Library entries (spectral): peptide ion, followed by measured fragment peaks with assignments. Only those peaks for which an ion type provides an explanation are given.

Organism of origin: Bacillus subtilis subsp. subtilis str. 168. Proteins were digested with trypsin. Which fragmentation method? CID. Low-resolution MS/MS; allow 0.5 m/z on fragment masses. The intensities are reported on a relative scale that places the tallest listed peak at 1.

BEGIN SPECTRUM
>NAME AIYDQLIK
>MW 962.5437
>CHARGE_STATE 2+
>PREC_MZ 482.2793
157.07 0.177 (a2)
185.05 0.120 (b2)
390.23 0.102 (y6(2+))
501.46 0.021 (y4)
616.45 0.093 (y5)
704.50 0.038 (b6)
779.48 1.000 (y6)
780.37 0.025 (y6 13C)
817.59 0.120 (b7)
END SPECTRUM
How sure: 0.99